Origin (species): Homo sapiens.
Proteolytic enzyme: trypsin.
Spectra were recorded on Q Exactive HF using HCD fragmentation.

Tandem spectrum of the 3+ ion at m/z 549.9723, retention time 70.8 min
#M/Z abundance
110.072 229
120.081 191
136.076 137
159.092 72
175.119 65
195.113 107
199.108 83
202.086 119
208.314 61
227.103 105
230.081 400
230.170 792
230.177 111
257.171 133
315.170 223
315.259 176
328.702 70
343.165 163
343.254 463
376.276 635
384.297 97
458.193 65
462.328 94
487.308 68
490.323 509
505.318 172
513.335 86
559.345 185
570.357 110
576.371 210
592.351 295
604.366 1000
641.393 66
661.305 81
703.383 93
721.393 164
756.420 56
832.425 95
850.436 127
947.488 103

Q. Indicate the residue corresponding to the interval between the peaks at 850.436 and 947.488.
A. The difference is 97.052, which corresponds to proline (P), residue mass 97.053.

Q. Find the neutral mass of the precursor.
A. The calculation (m/z − 1.00728) × 3 returns 1646.895 Da.

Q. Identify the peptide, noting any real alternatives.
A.
* (+229.16)-LFNPPEESEK(+229.16): 99%

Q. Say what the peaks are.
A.
m/z 120.081: F immonium
m/z 195.113: int(PP)
m/z 199.108: int(PE-CO)
m/z 227.103: int(PE)
m/z 230.170: intact tag
m/z 315.259: a1
m/z 343.254: b1
m/z 376.276: y1
m/z 462.328: a2
m/z 487.308: y2-H2O
m/z 490.323: b2
m/z 505.318: y2
m/z 576.371: a3
m/z 592.351: y3
m/z 604.366: b3
m/z 703.383: y4-H2O
m/z 721.393: y4
m/z 832.425: y5-H2O
m/z 850.436: y5
m/z 947.488: y6

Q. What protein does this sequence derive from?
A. COX assembly mitochondrial protein 2 homolog (CMC2, Q9NRP2), residues 70 to 79.

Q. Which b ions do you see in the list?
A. b1, b2 and b3.

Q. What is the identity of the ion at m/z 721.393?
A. That's y4 at m/z 721.393, in other words the last 4 residues (ESEK), charge 1+.

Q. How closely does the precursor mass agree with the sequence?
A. A theoretical m/z of 549.9713 puts the error at +1.8 ppm.